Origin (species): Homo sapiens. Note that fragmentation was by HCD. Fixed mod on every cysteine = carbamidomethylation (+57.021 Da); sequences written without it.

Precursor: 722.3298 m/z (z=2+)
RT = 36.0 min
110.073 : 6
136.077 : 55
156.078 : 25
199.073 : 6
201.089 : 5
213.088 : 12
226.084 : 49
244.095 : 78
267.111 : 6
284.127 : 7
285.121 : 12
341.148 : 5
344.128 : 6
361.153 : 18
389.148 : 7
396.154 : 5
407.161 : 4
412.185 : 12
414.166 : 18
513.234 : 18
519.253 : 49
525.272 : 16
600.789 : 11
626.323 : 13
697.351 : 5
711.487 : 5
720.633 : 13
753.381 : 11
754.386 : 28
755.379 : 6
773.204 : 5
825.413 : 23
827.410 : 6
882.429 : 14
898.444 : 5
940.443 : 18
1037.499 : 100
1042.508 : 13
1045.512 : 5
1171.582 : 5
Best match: ENYPDAGALVEEH, 0.99
PTMs: none; Formula: C62H90N16O24; Theoretical neutral mass: 1442.6314 Da; Share of listed intensity explained: 82%; Bond coverage: 11 of 12; Protein match: Protein FAM13C (FAM13C, Q8NE31); Precursor neutral mass: 1442.645 Da; Stretches of unproven order: E1-N2
Fragment ions: 110.073: immonium H, 136.077: immonium Y, 156.078: y1, 213.088: int PD, 226.084: b2-18, 244.095: b2, 267.111: y2-18, 284.127: int PDA, 285.121: y2, 341.148: int PDAG, 389.148: b3-18, 396.154: y3-18, 407.161: b3, 412.185: int PDAGA, 414.166: y3, 513.234: y4, 519.253: y10^2+, 525.272: int PDAGAL, 600.789: y11^2+, 626.323: y5, 697.351: y6, 754.386: y7, 825.413: y8, 940.443: y9, 1037.499: y10